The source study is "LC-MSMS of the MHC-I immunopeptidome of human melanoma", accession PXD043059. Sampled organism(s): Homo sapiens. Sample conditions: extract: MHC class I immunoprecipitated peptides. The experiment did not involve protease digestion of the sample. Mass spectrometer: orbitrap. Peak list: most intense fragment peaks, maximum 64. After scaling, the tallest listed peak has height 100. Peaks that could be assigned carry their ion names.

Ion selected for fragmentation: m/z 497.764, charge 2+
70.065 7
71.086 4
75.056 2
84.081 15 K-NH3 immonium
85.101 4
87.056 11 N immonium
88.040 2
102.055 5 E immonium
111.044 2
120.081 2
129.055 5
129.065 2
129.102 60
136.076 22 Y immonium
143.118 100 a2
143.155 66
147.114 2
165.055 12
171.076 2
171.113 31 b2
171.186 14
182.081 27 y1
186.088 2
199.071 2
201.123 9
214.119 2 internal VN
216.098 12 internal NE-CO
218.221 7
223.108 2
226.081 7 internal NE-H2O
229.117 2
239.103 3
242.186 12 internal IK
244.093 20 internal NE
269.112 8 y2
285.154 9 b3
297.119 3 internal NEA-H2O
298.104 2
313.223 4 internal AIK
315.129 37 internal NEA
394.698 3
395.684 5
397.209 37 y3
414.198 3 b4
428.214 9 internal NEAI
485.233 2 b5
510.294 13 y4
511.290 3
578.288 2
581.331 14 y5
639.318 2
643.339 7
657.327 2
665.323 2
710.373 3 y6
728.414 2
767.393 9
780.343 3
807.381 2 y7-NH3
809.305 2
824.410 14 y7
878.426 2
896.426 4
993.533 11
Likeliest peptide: AVNEAIKSY
Probability: 0.99
PTMs: none | Calculated mass: 993.5131 Da | Explained intensity: 60% | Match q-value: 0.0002 | Protein: Structural maintenance of chromosomes protein 2 (SMC2, O95347) | Neutral mass: 993.513 Da | Order not shown by the fragments: A1-V2